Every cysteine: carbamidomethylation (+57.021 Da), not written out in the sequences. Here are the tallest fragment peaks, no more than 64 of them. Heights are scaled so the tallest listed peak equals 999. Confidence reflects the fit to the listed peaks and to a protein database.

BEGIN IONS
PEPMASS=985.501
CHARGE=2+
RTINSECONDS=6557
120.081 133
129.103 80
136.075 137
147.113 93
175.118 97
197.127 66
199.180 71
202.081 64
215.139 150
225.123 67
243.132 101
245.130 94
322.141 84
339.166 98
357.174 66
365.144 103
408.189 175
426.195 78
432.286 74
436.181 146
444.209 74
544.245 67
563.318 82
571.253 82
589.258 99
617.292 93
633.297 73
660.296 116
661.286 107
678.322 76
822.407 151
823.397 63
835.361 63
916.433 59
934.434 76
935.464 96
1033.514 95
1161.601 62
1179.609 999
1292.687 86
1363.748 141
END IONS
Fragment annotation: 147.113 -> y1 +K, 432.286 -> y4 +SVV, 563.318 -> y5 +M, 822.407 -> y8 +GSD, 1179.609 -> y11 +PFL, 1292.687 -> y12 +I, 1363.748 -> y13 +A, 243.132 -> b2 +EL, 357.174 -> b3 +N, 444.209 -> b4 +S, 678.322 -> b6 +YA, 129.103 -> y1-18, 1161.601 -> y11-18, 225.123 -> b2-18, 339.166 -> b3-18, 426.195 -> b4-18, 589.258 -> b5-18, 660.296 -> b6-18, 661.286 -> b6-17, 215.139 -> a2, 202.081 -> internal NS, 245.130 -> internal PF, 322.141 -> internal SYA, 365.144 -> internal NSY, 436.181 -> internal NSYA, 617.292 -> internal PFLGSD, 120.081 -> immonium F, 136.075 -> immonium Y
Proposed peptide: ELNSYAIPFLGSDMSVVK (99%)
Modifications: none | Chemical formula: C89H140N20O28S | Calculated monoisotopic mass: 1968.9867 Da | Matched intensity: 77% | Source protein: Saccharopine dehydrogenase-like oxidoreductase (Sccpdh, Q6AY30) | Protein positions: 240-257 | Observed mass: 1968.987 Da | Order not shown by the fragments: E1-L2, P8-L10, G11-D13, S15-V17

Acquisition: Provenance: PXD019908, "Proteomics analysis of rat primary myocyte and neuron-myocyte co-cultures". Sample source (organism): Rattus norvegicus. The sample was digested using trypsin. Data were collected on Q Exactive.